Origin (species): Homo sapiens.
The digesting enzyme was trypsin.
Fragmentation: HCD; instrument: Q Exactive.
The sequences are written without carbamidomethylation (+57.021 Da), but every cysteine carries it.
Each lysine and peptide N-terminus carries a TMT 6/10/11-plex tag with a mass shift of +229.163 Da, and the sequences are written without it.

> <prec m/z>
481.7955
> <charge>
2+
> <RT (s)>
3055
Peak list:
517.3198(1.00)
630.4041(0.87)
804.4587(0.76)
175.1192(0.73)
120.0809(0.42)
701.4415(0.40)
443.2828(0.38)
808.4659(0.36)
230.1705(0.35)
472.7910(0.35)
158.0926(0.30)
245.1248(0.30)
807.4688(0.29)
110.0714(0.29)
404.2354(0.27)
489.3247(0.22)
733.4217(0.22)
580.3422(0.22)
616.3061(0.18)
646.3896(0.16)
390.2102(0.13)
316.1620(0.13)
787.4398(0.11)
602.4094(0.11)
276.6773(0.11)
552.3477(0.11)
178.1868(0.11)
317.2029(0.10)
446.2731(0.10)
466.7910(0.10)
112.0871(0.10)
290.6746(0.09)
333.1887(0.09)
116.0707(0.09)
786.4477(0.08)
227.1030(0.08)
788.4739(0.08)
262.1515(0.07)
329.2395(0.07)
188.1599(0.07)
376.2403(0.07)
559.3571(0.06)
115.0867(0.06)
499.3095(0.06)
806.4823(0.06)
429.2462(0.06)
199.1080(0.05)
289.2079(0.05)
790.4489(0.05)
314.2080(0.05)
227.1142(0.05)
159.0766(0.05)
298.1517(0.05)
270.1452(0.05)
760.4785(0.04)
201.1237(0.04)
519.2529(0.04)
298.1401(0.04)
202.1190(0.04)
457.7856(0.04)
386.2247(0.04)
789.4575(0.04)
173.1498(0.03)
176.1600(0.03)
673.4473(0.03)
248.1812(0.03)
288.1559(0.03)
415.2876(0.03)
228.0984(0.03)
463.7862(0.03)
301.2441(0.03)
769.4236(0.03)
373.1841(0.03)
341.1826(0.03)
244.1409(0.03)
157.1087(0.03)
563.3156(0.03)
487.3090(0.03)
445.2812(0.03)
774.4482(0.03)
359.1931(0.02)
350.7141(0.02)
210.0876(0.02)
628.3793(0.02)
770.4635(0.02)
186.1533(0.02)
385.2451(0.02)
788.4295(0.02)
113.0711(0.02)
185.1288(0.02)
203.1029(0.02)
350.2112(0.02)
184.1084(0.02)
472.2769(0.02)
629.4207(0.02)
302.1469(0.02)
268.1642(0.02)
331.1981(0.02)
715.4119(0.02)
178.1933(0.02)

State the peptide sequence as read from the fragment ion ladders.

Precursor: m/z 481.7955; charge: 2+; neutral mass: 961.576 Da.

y series, C-terminal residue first, counted from water plus a proton (19.018):
y1 175.1192: +156.1014 = R
y2 262.1515: +87.0323 = S
y3 333.1887: +71.0372 = A
y4 446.2731: +113.0844 = L/I
y5 559.3571: +113.0840 = L/I
y6 646.3896: +87.0325 = S
From the end of the y ladder to the whole peptide (MH+): 316.19 = S with the terminal +229.16

We read the b series from the N-terminus, starting from a proton (1.007):
b1 317.2029: +316.1956 = S with the terminal +229.16
b2 404.2354: +87.0325 = S
b3 517.3198: +113.0844 = L/I
b4 630.4041: +113.0843 = L/I
b5 701.4415: +71.0374 = A
b6 788.4739: +87.0324 = S
Last b -> MH+ - H2O (whole peptide): 156.10 = R

Sequence matched: SSLLASR (theoretical mass 961.576 Da). The ladders do not distinguish L from I.

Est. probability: 98%
Identified fragments:
m/z 112.0871: imm. R-NH3
m/z 157.1087: y1-H2O
m/z 158.0926: y1-NH3
m/z 159.0766: internal AS
m/z 175.1192: y1
m/z 185.1288: internal LA
m/z 201.1237: internal SL
m/z 230.1705: cleaved tag
m/z 244.1409: y2-H2O
m/z 245.1248: y2-NH3
m/z 262.1515: y2
m/z 289.2079: a1
m/z 314.2080: internal SLL
m/z 316.1620: y3-NH3
m/z 317.2029: b1
m/z 333.1887: y3
m/z 376.2403: a2
m/z 385.2451: internal SLLA
m/z 386.2247: b2-H2O
m/z 404.2354: b2
m/z 429.2462: y4-NH3
m/z 446.2731: y4
m/z 472.7910: precursor-H2O(2+)
m/z 489.3247: a3
m/z 499.3095: b3-H2O
m/z 517.3198: b3
m/z 559.3571: y5
m/z 602.4094: a4
m/z 628.3793: y6-H2O
m/z 630.4041: b4
m/z 646.3896: y6
m/z 673.4473: a5
m/z 701.4415: b5
m/z 760.4785: a6
m/z 770.4635: b6-H2O
m/z 788.4739: b6
Probable second peptide in the scan: VNHFVPEAGSR (3+), giving y4 390.2102, b2 443.2828, y5 519.2529, b3 580.3422, y6 616.3061